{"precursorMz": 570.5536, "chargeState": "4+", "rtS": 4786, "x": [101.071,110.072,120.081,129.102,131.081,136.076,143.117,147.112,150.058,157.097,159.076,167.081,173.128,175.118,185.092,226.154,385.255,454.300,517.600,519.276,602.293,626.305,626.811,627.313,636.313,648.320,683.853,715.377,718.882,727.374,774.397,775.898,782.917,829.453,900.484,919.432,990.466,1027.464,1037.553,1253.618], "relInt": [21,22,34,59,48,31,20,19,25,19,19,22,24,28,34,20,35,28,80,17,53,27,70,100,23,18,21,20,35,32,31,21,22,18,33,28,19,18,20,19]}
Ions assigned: 602.293 is b6; 718.882 is y13^2; 385.255 is y3; 900.484 is y8; 774.397 is y14-17^2; 175.118 is y1; 782.917 is y14^2; 110.072 is imm. H; 101.071 is imm. Q; 715.377 is b7; 1037.553 is y9; 829.453 is y7; 519.276 is y9^2
Suggested sequence: KAAMEALQSQALHATSQQPLR
Confidence: 90%
Modified residues: none
Formula: C96H163N31O31S
Precursor mass error: +0.0 ppm
Cleavages seen: 8 of 20
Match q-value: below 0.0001
From protein: Septin-8 (Septin8, Q8CHH9)
Species: Mus musculus
Stretches of unproven order: K1-A6, S9-L12, T15-Q18, P19-L20

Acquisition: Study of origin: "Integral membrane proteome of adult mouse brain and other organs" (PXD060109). Organism: Mus musculus. Sample details: genotype: wild type; material: forebrain; extract: integral membrane fraction (carbonate-extracted); time: adult. Protease for the digest: trypsin.